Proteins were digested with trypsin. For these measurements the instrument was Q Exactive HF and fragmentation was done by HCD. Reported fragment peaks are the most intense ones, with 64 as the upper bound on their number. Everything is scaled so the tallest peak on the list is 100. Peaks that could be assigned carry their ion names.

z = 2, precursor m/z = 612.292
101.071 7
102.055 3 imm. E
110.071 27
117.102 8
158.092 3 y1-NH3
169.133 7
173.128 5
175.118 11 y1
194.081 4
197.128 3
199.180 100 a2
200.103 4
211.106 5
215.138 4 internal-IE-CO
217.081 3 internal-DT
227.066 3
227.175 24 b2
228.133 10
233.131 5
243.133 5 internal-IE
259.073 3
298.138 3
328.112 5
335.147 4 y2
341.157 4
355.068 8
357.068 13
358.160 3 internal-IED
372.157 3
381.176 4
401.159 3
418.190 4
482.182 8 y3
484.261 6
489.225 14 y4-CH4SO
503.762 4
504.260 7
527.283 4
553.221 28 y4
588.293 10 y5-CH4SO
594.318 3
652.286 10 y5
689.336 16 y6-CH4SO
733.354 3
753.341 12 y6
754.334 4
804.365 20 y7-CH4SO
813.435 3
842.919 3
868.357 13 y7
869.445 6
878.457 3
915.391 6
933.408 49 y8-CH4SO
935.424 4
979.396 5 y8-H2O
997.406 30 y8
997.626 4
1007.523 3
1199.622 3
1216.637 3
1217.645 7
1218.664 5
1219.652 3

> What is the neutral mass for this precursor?
1222.569 Da, the result of (m/z minus 1.00728) times 2.

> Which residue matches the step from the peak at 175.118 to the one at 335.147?
Delta = 160.029; match: cysteine (C) with carbamidomethylation (residue mass 160.031).

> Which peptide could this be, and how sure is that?
* LIEDTVAM(+15.99)C(+57.02)R [0.99]

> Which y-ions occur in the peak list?
y1, y2, y3, y4, y5, y6, y7 and y8.

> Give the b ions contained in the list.
b2.

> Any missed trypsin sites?
Missed cleavages: none.

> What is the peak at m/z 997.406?
The ion at m/z 997.406 is y8, corresponding to the last 8 residues (EDTVAMCR), charge 1+.